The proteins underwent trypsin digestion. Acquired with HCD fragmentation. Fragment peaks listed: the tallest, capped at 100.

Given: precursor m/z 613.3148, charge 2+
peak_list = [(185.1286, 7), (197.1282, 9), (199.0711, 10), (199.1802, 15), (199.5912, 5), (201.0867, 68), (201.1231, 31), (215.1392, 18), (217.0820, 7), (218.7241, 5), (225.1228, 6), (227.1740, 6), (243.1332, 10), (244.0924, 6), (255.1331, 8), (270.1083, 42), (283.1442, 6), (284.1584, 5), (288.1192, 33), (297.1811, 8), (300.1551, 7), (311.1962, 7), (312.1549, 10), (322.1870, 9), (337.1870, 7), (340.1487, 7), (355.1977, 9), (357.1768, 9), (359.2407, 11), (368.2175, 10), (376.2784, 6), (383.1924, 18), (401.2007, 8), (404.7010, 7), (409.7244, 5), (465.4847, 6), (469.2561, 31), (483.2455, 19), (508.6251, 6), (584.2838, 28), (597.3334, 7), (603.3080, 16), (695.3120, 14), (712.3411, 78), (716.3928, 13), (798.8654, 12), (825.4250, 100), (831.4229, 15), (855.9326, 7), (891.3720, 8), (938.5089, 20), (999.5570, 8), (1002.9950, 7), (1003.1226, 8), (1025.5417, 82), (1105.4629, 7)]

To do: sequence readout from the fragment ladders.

Charge 2+ and m/z 613.3148 put the neutral mass of the precursor at 1224.615 Da.

Beginning at water plus a proton (19.018), read the y ions from the C-terminus:
y2 322.1870: +303.1692 = perhaps F + R (order unknown)
y3 469.2561: +147.0691 = F
y4 584.2838: +115.0277 = D
y5 712.3411: +128.0573 = Q
y6 825.4250: +113.0839 = L/I
y7 938.5089: +113.0839 = L/I
y8 1025.5417: +87.0328 = S
The last y ion falls 200.08 short of MH+, which corresponds to perhaps A + E, or C + P (order unknown)

From the N-terminus, the b series, with one proton (1.007) as its origin:
b2 201.0867: +200.0794 = perhaps A + E, or C + P (order unknown)
b3 288.1192: +87.0325 = S
b4 401.2007: +113.0815 = L/I

So far the sequence reads <gap 200.0794>SLLQDF<gap 303.1692>, with masses in place of the unread parts. L stands for leucine or isoleucine, which have the same mass.

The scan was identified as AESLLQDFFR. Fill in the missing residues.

200.0794: AE, 200.080 by calculation
303.1692: FR, 303.170 by calculation
The whole peptide comes to 1224.614 Da, against 1224.615 measured.

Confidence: 0.99
Ion assignments: int(ES-18) 199.0711; int(LL-28) 199.1802; b2 201.0867; int(SL) 201.1231; int(ES) 217.0820; int(LL) 227.1740; int(QD) 244.0924; b3-18 270.1083; b3 288.1192; y2 322.1870; int(LQD) 357.1768; b4-18 383.1924; b4 401.2007; y6-17^2 404.7010; y3 469.2561; y4 584.2838; y5-17 695.3120; y5 712.3411; y6 825.4250; y7 938.5089; y8 1025.5417